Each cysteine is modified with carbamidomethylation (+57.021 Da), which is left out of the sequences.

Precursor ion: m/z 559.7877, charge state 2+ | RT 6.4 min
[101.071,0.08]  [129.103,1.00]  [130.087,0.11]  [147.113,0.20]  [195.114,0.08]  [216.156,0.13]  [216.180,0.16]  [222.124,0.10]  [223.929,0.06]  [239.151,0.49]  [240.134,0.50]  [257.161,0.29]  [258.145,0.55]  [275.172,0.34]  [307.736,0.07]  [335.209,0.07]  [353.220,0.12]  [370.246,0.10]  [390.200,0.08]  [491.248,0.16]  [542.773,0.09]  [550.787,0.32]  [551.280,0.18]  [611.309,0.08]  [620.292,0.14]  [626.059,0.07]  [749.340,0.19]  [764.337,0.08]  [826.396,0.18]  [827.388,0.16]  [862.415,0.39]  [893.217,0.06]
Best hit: QKLEETDQK
How sure: almost certain
PTMs: none
Calculated mass: 1117.5615 Da
Share of listed intensity explained: 85%
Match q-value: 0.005
Protein: Uncharacterized protein (H312_01670, A0A059F1B0)
Species: Anncaliia algerae
Observed mass: 1117.561 Da
Order taken from the database: Q1-K2
Annotation:
* 147.113 = y1
* 275.172 = y2
* 390.200 = y3
* 491.248 = y4
* 620.292 = y5
* 749.340 = y6
* 862.415 = y7
* 257.161 = b2
* 370.246 = b3
* 129.103 = y1-H2O
* 130.087 = y1-NH3
* 258.145 = y2-NH3
* 239.151 = b2-H2O
* 240.134 = b2-NH3
* 353.220 = b3-NH3
* 611.309 = b5-NH3
* 826.396 = b7-H2O
* 827.388 = b7-NH3
* 101.071 = a1
* 550.787 = precursor-H2O²⁺
* 551.280 = precursor-NH3²⁺

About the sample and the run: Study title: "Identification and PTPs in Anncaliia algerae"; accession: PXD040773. The sample was taken from Anncaliia algerae. Sample conditions: material: purified polar tubes from germinated spores; extract: 2.5% SDS extract. Digestion protease: trypsin. Recorded with HCD fragmentation (instrument: Q Exactive HF).